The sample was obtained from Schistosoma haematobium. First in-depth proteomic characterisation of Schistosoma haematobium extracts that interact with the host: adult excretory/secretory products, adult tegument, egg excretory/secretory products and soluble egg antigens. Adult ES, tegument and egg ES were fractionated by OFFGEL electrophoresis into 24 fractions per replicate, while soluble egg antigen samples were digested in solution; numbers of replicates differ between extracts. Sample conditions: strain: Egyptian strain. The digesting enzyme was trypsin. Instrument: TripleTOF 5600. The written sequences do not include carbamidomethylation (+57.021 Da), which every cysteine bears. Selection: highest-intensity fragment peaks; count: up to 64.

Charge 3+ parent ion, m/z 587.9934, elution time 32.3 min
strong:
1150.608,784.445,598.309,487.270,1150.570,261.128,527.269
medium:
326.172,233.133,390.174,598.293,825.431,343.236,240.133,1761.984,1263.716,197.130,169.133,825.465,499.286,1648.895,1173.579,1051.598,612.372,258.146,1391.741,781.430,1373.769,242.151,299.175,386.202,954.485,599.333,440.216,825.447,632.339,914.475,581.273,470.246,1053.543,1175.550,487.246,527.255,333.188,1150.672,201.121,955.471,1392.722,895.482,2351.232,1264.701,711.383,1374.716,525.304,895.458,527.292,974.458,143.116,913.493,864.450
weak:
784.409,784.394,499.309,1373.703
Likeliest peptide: LSGIQLPVENIAGSHAR, 0.98
Precursor mass error: +2.9 ppm | Matched intensity: 45% | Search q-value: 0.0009 | Precursor neutral mass: 1760.958 Da | Residues whose order the peaks leave open: S14-R17
Explained peaks: {"b2": 201.121, "b3-H2O": 240.133, "IAG internal": 242.151, "b3": 258.146, "PVE internal": 326.172, "SGIQ internal": 386.202, "PVEN internal": 440.216, "y4": 470.246, "b5": 499.286, "y5": 527.269, "y6-NH3": 581.273, "y6": 598.309, "b6": 612.372, "y12++": 632.339, "y7": 711.383, "y15++": 781.430, "y8": 825.431, "y9": 954.485, "b10": 1051.598, "y10": 1053.543, "y11": 1150.608, "y13-H2O": 1373.703, "y13-NH3": 1374.716, "y13": 1391.741, "y16": 1648.895}